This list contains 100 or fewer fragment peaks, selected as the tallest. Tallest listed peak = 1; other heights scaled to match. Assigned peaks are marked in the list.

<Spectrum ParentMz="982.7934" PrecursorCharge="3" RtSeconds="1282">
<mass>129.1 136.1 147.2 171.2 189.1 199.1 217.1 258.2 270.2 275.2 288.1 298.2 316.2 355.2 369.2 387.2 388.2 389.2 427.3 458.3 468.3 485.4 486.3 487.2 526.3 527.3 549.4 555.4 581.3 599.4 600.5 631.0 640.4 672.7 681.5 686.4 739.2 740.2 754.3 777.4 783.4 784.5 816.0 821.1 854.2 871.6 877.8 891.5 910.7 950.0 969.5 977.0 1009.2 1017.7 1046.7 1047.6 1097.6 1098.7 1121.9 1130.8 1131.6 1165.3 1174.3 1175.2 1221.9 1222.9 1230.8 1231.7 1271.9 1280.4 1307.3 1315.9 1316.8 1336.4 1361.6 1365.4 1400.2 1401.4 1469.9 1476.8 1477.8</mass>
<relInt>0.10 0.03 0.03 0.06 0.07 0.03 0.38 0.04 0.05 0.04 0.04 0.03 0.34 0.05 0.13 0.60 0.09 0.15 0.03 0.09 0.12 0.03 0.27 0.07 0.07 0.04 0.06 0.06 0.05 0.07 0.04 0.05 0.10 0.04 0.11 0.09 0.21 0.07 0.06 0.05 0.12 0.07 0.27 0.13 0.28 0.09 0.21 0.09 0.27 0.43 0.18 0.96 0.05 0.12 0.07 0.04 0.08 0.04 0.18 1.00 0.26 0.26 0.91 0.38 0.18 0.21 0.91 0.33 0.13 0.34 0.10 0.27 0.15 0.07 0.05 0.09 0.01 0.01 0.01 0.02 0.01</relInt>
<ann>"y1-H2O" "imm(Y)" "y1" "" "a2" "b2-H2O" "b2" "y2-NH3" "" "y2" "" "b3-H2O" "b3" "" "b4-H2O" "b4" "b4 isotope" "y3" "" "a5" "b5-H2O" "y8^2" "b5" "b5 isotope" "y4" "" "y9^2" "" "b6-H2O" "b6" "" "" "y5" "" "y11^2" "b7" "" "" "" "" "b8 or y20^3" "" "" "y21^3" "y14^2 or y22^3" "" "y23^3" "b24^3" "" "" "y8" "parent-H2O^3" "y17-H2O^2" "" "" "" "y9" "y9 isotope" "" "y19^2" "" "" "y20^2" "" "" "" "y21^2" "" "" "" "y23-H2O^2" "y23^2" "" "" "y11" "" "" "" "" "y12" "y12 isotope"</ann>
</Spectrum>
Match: SEVAVLSPEKAEN(+0.98)DDTYKDDVNHNQK (confidence 60%); or SEVAVLSPEKAENDDTYKDDVNHNQK isolated at M+1 (confidence 20%)
Deamidation and a 13C precursor both add about 1 Da.
Protein: Mitogen-activated protein kinase kinase kinase 1 (Map3k1, P53349)
Protein positions: 1132-1157
Species: Mus musculus

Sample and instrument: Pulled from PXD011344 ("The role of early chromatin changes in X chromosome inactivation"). This one is from Mus musculus. Sample details: strain: TX1072 female embryonic stem cell line or derived clone; material: embryonic stem cell nuclear extract; extract: anti-FLAG immunoprecipitation, on-bead digest. enzyme=trypsin. Note that the data were acquired on Orbitrap Fusion with HCD fragmentation. MS2 resolution: low (0.5 m/z tolerance).